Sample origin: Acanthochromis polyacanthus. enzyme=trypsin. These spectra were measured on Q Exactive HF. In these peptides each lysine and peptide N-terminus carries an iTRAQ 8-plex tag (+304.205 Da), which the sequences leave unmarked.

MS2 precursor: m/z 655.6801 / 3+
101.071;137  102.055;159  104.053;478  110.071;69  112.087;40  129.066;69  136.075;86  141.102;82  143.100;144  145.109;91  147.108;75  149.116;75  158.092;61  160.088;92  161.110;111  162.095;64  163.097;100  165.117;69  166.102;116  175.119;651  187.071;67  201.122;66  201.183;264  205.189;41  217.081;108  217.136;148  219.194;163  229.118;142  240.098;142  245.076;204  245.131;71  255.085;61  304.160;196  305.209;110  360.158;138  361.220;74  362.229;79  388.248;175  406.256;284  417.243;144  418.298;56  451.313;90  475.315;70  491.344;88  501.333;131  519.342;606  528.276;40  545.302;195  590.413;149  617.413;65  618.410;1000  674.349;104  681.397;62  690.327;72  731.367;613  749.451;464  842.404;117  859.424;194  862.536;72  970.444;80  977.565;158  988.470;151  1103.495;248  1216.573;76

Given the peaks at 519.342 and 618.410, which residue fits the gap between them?
Observed 99.068, residue mass 99.068, matched to valine (V).

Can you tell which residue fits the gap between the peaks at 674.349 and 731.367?
With a residue mass of 57.021, glycine (G) matches the gap of 57.018.

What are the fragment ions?
175.119 → y1
304.160 → y2
417.243 → y3
545.302 → y4
674.349 → y5
731.367 → y6
859.424 → y7
988.470 → y8
1103.495 → y9
1216.573 → y10
406.256 → b1
519.342 → b2
618.410 → b3
749.451 → b4
862.536 → b5
977.565 → b6
158.092 → y1-NH3
528.276 → y4-NH3
842.404 → y7-NH3
970.444 → y8-H2O
501.333 → b2-H2O
491.344 → a2
590.413 → a3
187.071 → int(GE)
201.122 → int(LD-CO)
217.081 → int(DE-CO)
217.136 → int(ML-CO)
229.118 → int(LD)
245.076 → int(DE)
245.131 → int(ML)
360.158 → int(MLD)
101.071 → Imm-Q
102.055 → Imm-E
104.053 → Imm-M
112.087 → Imm-R-NH3
305.209 → cleaved tag

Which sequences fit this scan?
TLVMLDEQGEQLER
Confidence: 0.99